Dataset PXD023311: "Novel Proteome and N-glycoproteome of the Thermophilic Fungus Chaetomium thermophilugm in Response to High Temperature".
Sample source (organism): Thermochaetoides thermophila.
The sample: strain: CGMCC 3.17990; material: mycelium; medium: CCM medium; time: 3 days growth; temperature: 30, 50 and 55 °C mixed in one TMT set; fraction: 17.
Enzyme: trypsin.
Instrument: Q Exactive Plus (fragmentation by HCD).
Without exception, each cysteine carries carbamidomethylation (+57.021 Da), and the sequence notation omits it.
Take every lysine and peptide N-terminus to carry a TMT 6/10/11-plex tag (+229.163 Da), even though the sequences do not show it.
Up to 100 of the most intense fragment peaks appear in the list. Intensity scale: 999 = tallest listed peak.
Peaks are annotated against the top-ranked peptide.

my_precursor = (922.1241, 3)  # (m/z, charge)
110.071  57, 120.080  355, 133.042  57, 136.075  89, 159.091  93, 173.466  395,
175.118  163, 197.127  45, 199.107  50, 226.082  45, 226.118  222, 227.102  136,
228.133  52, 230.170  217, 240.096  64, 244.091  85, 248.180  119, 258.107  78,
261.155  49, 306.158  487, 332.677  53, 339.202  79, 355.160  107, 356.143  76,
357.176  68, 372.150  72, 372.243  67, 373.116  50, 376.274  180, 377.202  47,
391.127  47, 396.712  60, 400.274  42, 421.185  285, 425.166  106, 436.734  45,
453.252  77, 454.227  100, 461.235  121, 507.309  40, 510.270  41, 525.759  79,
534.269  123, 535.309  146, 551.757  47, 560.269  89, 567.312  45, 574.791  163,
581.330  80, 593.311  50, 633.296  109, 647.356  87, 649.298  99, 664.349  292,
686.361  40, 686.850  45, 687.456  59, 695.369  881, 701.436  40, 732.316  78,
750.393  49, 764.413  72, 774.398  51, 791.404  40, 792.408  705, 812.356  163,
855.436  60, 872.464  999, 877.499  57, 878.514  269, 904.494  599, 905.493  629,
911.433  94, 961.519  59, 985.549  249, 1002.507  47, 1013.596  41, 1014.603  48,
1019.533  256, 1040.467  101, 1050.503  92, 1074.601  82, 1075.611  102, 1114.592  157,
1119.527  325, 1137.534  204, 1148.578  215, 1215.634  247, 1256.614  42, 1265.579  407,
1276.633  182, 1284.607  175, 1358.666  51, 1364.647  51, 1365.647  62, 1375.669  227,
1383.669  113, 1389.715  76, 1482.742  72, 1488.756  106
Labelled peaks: 133.04: Imm-C(cam); 136.08: Imm-Y; 175.12: y(1); 226.08: int(NE-H2O); 226.12: int(PQ); 228.13: int(LN); 230.17: cleaved tag; 240.10: int(EQ-H2O); 244.09: int(NE); 258.11: int(EQ); 306.16: y(2); 339.20: int(LPQ); 357.18: int(LNE); 372.15: int(NEQ); 372.24: b(2); 373.12: int(CTE-H2O); 391.13: int(CTE); 421.19: y(3); 436.73: y(7)^2; 507.31: a(3); 534.27: y(4); 535.31: b(3); 567.31: int(PQLID); 647.36: y(5); 664.35: b(4); 764.41: a(5); 774.40: b(5)-H2O; 792.41: b(5); 855.44: y(7)-NH3; 872.46: y(7); 877.50: a(6); 905.49: b(6); 985.55: y(8); 1002.51: b(7)-NH3; 1019.53: b(7); 1114.59: y(9); 1148.58: b(8); 1215.63: y(10); 1276.63: b(9); 1375.67: y(11); 1389.72: b(10); 1488.76: y(12)
Best hit: AAYEQLNEQLCTELPQLIDMR, fairly confident
PTMs: only the fixed ones; Molecular formula: C116[13C]4H195N30[15N]O39S2; Calculated monoisotopic mass: 2763.3774 Da; Precursor error: -9.7 ppm; Bond coverage: 18 of 20; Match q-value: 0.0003; Protein match: BAR domain-containing protein (CTHT_0069000, G0SH76); Measured neutral mass: 2763.350 Da